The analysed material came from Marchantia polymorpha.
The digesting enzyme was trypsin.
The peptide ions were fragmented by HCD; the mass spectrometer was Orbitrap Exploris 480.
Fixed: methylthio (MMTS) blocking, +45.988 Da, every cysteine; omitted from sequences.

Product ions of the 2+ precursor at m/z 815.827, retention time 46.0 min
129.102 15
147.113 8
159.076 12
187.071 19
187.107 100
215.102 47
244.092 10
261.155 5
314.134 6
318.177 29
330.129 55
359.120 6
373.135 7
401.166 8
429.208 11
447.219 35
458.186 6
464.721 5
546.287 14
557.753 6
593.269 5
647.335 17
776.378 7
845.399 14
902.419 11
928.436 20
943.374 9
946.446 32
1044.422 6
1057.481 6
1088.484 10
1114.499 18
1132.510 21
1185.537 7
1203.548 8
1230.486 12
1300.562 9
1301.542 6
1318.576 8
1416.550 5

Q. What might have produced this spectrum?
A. {"DVDAGETS[Phospho]ETVEGNK": "confident"}

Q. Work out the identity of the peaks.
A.
| m/z | ion |
|---|---|
| 147.11 | y1 +K |
| 261.16 | y2 +N |
| 318.18 | y3 +G |
| 447.22 | y4 +E |
| 546.29 | y5 +V |
| 647.34 | y6 +T |
| 776.38 | y7 +E |
| 943.37 | y8 +S[Phospho] |
| 1044.42 | y9 +T |
| 1230.49 | y11 +GE |
| 1416.55 | y13 +DA |
| 215.10 | b2 +DV |
| 330.13 | b3 +D |
| 401.17 | b4 +A |
| 458.19 | b5 +G |
| 129.10 | y1-H2O |
| 429.21 | y4-H2O |
| 845.40 | y8-H3PO4 |
| 946.45 | y9-H3PO4 |
| 1132.51 | y11-H3PO4 |
| 1203.55 | y12-H3PO4 |
| 1318.58 | y13-H3PO4 |
| 187.11 | a2 |
| 159.08 | internal-DA-CO |
| 187.07 | internal-DA |
| 244.09 | internal-DAG |
| 373.14 | internal-DAGE |